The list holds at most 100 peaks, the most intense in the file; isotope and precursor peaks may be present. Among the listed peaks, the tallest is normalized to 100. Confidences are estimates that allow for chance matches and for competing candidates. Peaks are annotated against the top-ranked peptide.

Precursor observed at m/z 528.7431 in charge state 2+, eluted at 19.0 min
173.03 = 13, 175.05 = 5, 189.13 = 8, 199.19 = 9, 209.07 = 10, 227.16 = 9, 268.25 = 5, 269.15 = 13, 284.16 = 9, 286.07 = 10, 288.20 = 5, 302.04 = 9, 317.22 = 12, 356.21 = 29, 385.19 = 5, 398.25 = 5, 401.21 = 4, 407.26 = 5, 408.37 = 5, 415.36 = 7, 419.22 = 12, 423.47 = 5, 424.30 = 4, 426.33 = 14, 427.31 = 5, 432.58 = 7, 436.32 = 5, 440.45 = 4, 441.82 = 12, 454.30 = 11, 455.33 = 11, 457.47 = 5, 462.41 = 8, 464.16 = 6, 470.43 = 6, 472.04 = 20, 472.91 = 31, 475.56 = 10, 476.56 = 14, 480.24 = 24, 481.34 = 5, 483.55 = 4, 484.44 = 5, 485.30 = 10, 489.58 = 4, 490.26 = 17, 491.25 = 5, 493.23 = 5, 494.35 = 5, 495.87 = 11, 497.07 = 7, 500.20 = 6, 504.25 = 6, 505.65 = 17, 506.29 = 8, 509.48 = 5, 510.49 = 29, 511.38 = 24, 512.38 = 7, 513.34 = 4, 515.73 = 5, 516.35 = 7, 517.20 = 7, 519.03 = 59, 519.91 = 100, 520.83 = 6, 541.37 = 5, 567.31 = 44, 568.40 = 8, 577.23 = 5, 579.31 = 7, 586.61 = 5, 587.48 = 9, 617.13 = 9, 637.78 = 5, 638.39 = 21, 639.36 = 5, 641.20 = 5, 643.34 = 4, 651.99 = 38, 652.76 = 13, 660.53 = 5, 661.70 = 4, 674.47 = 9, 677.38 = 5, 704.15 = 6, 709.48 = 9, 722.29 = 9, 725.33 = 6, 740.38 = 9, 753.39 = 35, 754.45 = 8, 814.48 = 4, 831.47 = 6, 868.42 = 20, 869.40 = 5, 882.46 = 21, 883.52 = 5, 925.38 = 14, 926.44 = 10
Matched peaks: y2+ +GL at 189.13 | y3+ +K at 317.22 | y4+ +Y at 480.24 | y5+ +S at 567.31 | y5++ at 284.16 | y6+ +A at 638.39 | y7+ +D at 753.39 | y8+ +E at 882.46 | y8++ at 441.82 | y9++ +S at 485.30 | b2+ +SS at 175.05 | b4+ +ED at 419.22 | b5+ +A at 490.26 | b6+ +S at 577.23 | b7+ +Y at 740.38 | b8+ +K at 868.42 | b9+ +G at 925.38 | b3-H2O+ at 286.07 | b4-H2O+ at 401.21 | b7-H2O+ at 722.29 | precursor-H2O++ at 519.91 | y4+ isotope at 481.34 | b5+ isotope at 491.25 | y5+ isotope at 568.40 | y6+ isotope at 639.36 | y7+ isotope at 754.45 | b8+ isotope at 869.40 | y8+ isotope at 883.52 | b9+ isotope at 926.44
Top hit: SSEDASYKGL 99%
Modifications: none
Monoisotopic mass: 1055.4771 Da
Mass error: -5.2 ppm
Intensity explained: 40%
Backbone bonds with an ion: 9 of 9
From protein: Methyl-accepting chemotaxis protein McpC (mcpC, P54576)
Taxon: Bacillus subtilis
Observed mass: 1055.472 Da
Specificity: one end was not made by the enzyme
Stretches of unproven order: none

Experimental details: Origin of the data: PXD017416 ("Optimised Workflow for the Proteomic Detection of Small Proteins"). Sample: Bacillus subtilis subsp. subtilis str. 168. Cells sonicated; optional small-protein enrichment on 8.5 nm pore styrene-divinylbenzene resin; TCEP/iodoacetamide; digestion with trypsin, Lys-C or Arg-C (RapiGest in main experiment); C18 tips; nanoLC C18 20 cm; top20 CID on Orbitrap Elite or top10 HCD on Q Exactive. Sample details: strain: 168 trp+; material: cells (intracellular proteins); extract: Arg-C digest; method: LTQ Orbitrap Elite, CID. Protease for the digest: trypsin. The spectra were recorded with CID fragmentation. Expect fragment mass errors of up to 0.5 m/z.